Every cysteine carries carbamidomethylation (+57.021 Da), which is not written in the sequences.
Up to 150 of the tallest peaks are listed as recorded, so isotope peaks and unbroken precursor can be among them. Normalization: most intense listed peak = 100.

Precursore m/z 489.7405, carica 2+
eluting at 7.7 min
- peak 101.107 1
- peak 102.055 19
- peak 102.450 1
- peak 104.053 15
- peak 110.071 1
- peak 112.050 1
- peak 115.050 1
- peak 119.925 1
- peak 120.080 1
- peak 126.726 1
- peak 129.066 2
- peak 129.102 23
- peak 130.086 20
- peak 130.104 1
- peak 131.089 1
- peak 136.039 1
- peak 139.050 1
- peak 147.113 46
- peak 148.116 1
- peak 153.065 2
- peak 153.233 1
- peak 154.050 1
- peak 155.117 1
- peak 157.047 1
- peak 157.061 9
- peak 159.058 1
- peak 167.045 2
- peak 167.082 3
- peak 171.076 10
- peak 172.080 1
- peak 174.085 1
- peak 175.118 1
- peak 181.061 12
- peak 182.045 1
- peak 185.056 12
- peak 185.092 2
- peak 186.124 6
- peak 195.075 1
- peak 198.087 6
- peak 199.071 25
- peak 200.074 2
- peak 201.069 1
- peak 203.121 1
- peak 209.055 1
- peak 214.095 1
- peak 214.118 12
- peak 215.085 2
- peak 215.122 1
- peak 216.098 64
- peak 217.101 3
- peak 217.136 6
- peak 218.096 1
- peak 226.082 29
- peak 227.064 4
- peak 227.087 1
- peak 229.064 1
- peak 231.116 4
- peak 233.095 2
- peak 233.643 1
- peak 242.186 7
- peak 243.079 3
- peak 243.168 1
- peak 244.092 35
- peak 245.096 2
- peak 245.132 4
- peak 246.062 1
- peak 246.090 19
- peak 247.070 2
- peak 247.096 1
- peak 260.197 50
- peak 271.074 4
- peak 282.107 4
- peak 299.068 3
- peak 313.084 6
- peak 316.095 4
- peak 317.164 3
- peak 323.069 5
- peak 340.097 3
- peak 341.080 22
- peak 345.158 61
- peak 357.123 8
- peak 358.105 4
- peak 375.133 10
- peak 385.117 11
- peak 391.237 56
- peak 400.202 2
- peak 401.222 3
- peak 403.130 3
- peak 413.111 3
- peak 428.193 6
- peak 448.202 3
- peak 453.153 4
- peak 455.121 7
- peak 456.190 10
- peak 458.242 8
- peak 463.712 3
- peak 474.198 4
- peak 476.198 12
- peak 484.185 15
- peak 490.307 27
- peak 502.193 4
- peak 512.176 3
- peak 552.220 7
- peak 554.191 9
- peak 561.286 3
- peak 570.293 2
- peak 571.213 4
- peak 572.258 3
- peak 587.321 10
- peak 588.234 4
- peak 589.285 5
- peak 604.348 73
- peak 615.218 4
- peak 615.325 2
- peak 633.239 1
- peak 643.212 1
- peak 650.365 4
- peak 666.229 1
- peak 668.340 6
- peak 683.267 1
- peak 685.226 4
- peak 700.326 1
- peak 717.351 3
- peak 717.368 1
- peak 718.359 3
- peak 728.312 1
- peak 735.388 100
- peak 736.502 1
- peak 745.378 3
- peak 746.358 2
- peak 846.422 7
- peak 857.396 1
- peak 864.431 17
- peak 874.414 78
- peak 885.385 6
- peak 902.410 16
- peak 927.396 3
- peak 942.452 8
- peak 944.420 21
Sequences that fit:
#1 NEMNVMLK, 99%
Modifications: none; Elemental formula: C40H71N11O13S2; Calculated monoisotopic mass: 977.4674 Da; Error: -1.0 ppm; Explained intensity: 61%
Annotated peaks:
mz,ion
101.107,immonium K
102.055,immonium E
104.053,immonium M
129.102,y1-H2O
130.086,y1-NH3
130.104,y1-H2O iso1
131.089,y1-NH3 iso1
147.113,y1
148.116,y1 iso1
186.124,int. NV-CO
203.121,int. VM-CO
214.118,int. NV
215.122,int. NV iso1
216.098,a2
217.101,a2 iso1
217.136,int. ML-CO
218.096,int. MN-CO
226.082,b2-H2O
227.064,b2-NH3
227.087,b2-H2O iso1
231.116,int. VM
242.186,y2-H2O
243.168,y2-NH3
244.092,b2
245.096,b2 iso1
245.132,int. ML
246.090,int. MN
247.096,int. MN iso1
260.197,y2
345.158,int. MNV
357.123,b3-H2O
358.105,b3-NH3
375.133,b3
391.237,y3
458.242,int. NVML
474.198,int. EMNV
476.198,int. MNVM
571.213,b5-NH3
587.321,y5-NH3
604.348,y5
735.388,y6
846.422,y7-H2O
864.431,y7

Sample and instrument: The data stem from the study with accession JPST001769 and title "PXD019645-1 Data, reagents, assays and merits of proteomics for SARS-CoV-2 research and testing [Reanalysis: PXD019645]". Digested with trypsin. The instrument in this experiment was Orbitrap Fusion Lumos.